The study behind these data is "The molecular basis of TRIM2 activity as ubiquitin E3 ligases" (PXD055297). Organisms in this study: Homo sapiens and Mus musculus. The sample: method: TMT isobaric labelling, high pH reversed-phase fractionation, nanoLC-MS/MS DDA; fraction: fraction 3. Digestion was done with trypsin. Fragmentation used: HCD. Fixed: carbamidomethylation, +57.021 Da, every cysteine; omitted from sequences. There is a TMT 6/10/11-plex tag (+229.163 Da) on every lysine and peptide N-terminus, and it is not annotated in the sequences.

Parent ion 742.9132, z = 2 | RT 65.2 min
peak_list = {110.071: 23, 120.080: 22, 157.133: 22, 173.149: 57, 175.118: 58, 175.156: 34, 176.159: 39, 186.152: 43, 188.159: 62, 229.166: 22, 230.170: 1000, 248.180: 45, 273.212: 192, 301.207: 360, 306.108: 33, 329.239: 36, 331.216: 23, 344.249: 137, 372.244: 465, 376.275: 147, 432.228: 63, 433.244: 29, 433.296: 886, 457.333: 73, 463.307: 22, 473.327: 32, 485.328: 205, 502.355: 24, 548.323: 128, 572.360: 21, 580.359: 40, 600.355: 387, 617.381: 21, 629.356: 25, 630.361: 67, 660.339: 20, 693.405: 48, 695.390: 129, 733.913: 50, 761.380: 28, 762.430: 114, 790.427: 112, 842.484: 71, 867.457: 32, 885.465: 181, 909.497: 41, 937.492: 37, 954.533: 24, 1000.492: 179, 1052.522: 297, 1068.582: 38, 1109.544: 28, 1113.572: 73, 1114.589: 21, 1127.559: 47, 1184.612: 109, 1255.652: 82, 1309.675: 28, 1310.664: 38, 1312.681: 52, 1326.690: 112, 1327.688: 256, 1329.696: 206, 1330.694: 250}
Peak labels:
m/z 376.28: y1
m/z 433.30: y2
m/z 548.32: y3
m/z 695.39: y4
m/z 885.47: y5
m/z 1000.49: y6
m/z 1113.57: y7
m/z 1184.61: y8
m/z 301.21: b1
m/z 372.24: b2
m/z 485.33: b3
m/z 600.36: b4
m/z 790.43: b5
m/z 937.49: b6
m/z 1052.52: b7
m/z 1109.54: b8
m/z 867.46: y5-H2O
m/z 273.21: a1
m/z 344.25: a2
m/z 457.33: a3
m/z 572.36: a4
m/z 762.43: a5
m/z 909.50: a6
m/z 306.11: int DW[Trp->Kynurenin]
m/z 120.08: imm. F
m/z 230.17: whole tag
Rank 1: AAIDW[Trp->Kynurenin]FDGK
Estimated probability: 90%
Elemental formula: C63[13C]8H107N13[15N]2O19 | Calculated monoisotopic mass: 1483.8077 Da | Intensity explained: 71% | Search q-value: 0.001 | Precursor neutral mass: 1483.812 Da | Residues whose order the peaks leave open: none